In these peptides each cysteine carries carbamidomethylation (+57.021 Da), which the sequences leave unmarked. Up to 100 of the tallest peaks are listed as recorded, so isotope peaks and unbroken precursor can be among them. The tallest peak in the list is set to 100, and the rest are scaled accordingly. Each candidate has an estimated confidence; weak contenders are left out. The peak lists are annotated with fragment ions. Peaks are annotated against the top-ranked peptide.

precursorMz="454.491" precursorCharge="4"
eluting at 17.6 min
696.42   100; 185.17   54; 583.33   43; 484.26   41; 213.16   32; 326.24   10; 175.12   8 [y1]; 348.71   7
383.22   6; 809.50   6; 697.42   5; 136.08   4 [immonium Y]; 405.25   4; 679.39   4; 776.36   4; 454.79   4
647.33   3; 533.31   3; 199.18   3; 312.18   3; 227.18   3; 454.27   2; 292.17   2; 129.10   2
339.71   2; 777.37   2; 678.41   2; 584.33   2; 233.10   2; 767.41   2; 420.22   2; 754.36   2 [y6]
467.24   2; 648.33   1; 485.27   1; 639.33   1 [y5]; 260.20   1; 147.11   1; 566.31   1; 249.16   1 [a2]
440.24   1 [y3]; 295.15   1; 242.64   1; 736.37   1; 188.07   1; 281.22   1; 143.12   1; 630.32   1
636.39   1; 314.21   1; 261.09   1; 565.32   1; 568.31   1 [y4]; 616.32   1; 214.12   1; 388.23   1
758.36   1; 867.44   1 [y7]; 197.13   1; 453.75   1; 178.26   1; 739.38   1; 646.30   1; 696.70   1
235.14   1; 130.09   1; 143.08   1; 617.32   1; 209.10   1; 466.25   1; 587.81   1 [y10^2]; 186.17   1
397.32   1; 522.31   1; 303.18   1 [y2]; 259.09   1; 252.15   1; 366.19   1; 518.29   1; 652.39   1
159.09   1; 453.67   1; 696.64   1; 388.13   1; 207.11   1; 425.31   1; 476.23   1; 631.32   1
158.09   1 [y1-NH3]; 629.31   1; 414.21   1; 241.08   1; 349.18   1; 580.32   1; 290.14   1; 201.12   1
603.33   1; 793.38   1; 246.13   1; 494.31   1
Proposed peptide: IYVQHHGILN(+0.98)AQHQR [uncertain, 45%]
Precursor neutral mass: 1813.935 Da

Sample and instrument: This sample is of Moorella thermoacetica ATCC 39073 origin. Sample details: strain: ATCC 39073. The enzyme used for digestion was trypsin. Instrument = Orbitrap Fusion Lumos; fragmentation = HCD.